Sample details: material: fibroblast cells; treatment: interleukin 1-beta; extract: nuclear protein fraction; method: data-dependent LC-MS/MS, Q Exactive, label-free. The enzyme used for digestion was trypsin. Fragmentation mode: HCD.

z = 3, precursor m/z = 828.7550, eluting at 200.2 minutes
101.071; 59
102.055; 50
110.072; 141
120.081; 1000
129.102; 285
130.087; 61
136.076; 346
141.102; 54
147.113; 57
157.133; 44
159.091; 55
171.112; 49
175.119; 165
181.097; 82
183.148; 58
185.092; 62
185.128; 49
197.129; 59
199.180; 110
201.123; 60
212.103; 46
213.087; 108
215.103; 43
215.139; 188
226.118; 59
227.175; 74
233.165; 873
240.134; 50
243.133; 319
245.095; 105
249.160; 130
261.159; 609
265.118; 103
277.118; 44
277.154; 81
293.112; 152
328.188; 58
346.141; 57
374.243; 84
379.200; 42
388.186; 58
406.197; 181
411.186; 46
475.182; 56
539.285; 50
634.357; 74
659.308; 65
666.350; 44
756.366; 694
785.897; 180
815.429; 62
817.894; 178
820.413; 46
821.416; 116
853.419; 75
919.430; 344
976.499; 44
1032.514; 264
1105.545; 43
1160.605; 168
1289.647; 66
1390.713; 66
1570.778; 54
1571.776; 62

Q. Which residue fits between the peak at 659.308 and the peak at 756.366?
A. The step is 97.058; proline (P) has residue mass 97.053 and matches it.

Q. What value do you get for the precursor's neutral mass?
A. Mass (neutral) 2483.243 Da, computed as (m/z − 1.00728) × 3.

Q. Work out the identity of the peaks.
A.
102.055  imm E
120.081  imm F
136.076  imm Y
157.133  int(IA-28)
175.119  y1
185.128  int(IA)
199.180  int(LL-28)
215.139  int(LE-28)
227.175  int(LL)
233.165  a2
243.133  int(LE)
245.095  int(PM[Oxidation])
249.160  int(YI-28)
261.159  b2
265.118  int(YT)
277.154  int(YI)
293.112  int(EY)
346.141  int(PM[Oxidation]T)
374.243  b3
388.186  int(LEY-18)
406.197  int(LEY)
475.182  int(PM[Oxidation]TE)
659.308  y5
666.350  b5
756.366  y6
785.897  y13-64^2+
817.894  y13^2+
821.416  y14-64^2+
853.419  y14^2+
919.430  y7
1032.514  y8
1160.605  y9
1289.647  y10
1390.713  y11
1570.778  y13-64
1571.776  y13-64 isotope

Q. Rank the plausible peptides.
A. FLLEYIAPM[Oxidation]TEKLYPGYYTR 99%

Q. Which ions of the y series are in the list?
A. y1, y5, y6, y7, y8, y9, y10, y11, y13 and y14.

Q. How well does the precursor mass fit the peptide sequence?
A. The m/z calculates to 828.7555, so the error is -0.6 ppm.